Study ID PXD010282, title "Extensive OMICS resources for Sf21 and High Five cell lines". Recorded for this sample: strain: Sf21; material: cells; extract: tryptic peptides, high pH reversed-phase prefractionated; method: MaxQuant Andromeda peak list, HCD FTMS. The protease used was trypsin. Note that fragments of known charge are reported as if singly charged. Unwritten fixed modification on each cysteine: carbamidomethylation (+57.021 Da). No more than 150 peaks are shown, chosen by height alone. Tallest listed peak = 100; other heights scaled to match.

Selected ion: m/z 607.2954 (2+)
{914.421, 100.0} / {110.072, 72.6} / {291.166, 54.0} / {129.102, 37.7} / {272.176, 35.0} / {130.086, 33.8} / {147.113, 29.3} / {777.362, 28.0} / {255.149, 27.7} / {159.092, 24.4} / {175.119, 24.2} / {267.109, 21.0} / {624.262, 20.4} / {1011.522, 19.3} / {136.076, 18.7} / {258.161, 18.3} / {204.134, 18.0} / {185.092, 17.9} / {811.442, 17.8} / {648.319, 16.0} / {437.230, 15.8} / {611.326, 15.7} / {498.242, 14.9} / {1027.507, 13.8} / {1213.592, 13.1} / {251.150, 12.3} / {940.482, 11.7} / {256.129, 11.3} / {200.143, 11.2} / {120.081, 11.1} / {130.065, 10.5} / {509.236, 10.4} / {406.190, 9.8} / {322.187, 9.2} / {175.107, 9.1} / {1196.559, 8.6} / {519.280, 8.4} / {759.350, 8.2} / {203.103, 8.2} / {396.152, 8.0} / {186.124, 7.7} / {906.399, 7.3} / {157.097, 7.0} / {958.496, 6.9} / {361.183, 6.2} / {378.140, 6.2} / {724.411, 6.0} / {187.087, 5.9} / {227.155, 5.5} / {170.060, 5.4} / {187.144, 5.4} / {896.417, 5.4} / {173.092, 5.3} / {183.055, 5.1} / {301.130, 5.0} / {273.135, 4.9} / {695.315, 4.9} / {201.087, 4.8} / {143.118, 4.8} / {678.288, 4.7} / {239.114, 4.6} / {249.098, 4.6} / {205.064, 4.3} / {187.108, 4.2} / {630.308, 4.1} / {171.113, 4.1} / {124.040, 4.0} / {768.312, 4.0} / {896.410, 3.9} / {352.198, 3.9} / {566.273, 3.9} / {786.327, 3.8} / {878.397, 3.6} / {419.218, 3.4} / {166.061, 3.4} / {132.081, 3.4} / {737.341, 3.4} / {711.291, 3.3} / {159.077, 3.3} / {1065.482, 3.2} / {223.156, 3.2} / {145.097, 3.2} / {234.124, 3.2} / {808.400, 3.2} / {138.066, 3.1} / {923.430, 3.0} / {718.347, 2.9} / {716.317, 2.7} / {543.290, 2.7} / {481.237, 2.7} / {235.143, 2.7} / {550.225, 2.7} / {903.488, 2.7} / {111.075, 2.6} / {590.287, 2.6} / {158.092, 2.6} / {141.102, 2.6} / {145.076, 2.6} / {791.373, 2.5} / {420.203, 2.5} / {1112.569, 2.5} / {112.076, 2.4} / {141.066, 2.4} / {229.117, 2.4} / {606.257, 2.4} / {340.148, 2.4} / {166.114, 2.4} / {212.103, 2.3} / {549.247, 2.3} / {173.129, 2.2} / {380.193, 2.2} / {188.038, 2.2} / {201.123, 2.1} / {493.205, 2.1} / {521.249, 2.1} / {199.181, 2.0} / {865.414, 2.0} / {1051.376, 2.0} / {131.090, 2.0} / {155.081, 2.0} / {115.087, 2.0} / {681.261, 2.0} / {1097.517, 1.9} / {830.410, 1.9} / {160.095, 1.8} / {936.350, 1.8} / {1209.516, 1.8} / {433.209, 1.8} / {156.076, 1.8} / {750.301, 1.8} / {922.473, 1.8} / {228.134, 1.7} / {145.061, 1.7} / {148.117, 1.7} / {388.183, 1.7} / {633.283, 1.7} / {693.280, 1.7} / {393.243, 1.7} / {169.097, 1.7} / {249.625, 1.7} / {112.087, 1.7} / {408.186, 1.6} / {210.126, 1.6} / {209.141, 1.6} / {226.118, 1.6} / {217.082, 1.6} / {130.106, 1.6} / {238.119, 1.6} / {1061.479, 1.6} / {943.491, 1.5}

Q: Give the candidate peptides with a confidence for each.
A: WLHEEIDSGK
Confidence: 99%

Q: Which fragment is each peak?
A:
mz,ion
147.113,y1
204.134,y2
291.166,y3
406.190,y4
519.280,y5
648.319,y6
777.362,y7
914.421,y8
1027.507,y9
437.230,b3
566.273,b4
695.315,b5
808.400,b6
923.430,b7
129.102,y1-H2O
130.086,y1-NH3
186.124,y2-H2O
187.108,y2-NH3
388.183,y4-H2O
630.308,y6-H2O
759.350,y7-H2O
896.410,y8-H2O
419.218,b3-H2O
272.176,a2
1213.592,parent
145.061,internal SG
201.123,internal ID-CO
223.156,internal LH-CO
229.117,internal ID
239.114,internal HE-CO
249.098,internal HE-H2O
251.150,internal LH
267.109,internal HE
378.140,internal HEE-H2O
380.193,internal LHE
396.152,internal HEE
509.236,internal LHEE
110.072,Imm-H
159.092,Imm-W
111.075,Imm-H M+1
130.106,y1-H2O M+1
131.090,y1-NH3 M+1
148.117,y1 M+1
160.095,Imm-W M+1

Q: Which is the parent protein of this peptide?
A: Xaa-Pro aminopeptidase ApepP (LOC118280984, A0A9R0EZF7, Spodoptera frugiperda), residues 420 to 429; the same sequence is also encoded elsewhere (other genes: 1).

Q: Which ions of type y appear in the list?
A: y1, y2, y3, y4, y5, y6, y7, y8 and y9.

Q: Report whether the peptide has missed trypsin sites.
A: No.